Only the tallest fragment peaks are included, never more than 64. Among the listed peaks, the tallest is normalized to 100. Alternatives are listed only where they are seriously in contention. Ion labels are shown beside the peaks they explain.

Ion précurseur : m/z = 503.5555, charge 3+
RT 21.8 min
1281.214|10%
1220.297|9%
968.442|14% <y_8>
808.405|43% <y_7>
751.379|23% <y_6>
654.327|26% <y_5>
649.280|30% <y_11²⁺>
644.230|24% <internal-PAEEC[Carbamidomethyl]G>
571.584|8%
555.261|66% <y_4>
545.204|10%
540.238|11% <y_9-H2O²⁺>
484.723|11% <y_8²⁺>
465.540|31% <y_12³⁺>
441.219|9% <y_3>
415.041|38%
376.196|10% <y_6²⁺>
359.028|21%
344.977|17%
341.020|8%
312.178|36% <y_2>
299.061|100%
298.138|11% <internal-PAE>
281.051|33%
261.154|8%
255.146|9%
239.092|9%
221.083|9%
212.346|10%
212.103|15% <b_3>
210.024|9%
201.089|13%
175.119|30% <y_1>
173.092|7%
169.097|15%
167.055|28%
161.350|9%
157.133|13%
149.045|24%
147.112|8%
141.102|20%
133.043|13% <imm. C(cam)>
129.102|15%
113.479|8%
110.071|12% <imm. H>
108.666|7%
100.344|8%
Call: GGPAEEC[Carbamidomethyl]GPVNEHR
Est. probability: 99%
PTMs: carbamidomethylation on C7 | Molecular formula: C60H93N21O23S | Precursor mass error: -1.8 ppm | Explained intensity: 46% | Bonds covered: 10 of 13 | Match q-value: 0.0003 | Measured neutral mass: 1507.645 Da

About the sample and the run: Species in the dataset: Mus musculus and Rattus norvegicus. Digestion of the proteins employed trypsin.